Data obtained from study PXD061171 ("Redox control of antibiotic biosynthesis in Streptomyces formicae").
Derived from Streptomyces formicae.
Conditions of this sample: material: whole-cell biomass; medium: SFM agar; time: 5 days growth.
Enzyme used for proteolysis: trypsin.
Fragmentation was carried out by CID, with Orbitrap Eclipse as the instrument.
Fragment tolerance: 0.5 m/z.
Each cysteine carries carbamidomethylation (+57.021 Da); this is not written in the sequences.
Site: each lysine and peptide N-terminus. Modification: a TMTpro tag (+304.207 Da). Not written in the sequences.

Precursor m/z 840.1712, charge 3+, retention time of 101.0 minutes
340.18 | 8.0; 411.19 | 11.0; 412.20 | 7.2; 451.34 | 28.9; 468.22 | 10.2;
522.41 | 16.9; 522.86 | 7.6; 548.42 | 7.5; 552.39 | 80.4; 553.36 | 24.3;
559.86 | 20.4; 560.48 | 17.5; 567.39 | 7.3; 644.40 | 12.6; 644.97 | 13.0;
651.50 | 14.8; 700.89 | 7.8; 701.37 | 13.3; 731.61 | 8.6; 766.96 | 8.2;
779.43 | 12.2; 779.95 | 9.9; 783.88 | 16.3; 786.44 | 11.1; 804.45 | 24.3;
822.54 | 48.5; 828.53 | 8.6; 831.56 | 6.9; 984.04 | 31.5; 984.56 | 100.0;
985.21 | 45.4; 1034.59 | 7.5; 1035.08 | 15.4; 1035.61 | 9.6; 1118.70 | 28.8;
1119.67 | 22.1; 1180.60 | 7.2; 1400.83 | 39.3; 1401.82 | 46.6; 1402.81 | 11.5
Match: ITIVVNVEDLPLEQVTK (0.90)
Monoisotopic mass: 2517.4915 Da; Precursor mass error: +0.1 ppm; Share of listed intensity explained: 53%; Bonds covered: 8 of 16; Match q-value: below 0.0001
Identified fragments:
  451.34 y1
  552.39 y2
  651.50 y3
  779.43 y4
  1118.70 y7
  559.86 y7^2
  731.61 b4
  522.41 b7^2
  644.40 b9^2
  1400.83 b10
  701.37 b10^2
  984.56 b15^2
  1035.08 b16^2
  553.36 y2 13C
  1119.67 y7 13C